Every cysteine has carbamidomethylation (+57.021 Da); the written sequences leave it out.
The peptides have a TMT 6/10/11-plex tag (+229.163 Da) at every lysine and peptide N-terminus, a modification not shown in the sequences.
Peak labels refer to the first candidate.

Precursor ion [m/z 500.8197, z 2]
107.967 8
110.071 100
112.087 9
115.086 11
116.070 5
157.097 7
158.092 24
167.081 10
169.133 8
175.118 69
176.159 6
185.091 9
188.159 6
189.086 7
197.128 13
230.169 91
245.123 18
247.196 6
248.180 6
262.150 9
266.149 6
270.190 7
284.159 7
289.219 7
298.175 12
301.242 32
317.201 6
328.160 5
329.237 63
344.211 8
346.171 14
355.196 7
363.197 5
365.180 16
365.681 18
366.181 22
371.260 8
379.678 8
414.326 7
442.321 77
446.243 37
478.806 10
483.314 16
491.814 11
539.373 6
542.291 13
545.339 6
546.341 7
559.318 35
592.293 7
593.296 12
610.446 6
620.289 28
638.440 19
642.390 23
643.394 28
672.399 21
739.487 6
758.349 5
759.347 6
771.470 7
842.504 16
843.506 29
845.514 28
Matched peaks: 112.09 is immonium R-NH3, 158.09 is y1-NH3, 175.12 is y1, 230.17 is cleaved tag, 245.12 is y2-NH3, 262.15 is y2, 298.18 is internal-PVT, 301.24 is a1, 329.24 is b1, 346.17 is y3-NH3, 363.20 is y3, 414.33 is a2, 442.32 is b2, 491.81 is parent-H2O²⁺, 539.37 is b3, 542.29 is y5-NH3, 559.32 is y5, 610.45 is a4, 638.44 is b4, 672.40 is y6, 739.49 is b5
Possible sequences:
  VIPVTSR - very strong, 99%
Elemental formula: C42[13C]4H82N11[15N]O12; Calculated monoisotopic mass: 999.6280 Da; Precursor error: -3.1 ppm; Intensity explained: 48%; Bonds covered: 6 of 6; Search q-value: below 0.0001; Measured neutral mass: 999.625 Da; Residues the ladder does not order: none

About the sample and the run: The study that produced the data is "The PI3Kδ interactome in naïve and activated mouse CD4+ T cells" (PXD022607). The origin of the sample is Mus musculus. The protease used was trypsin. Measured on Q Exactive Plus (HCD).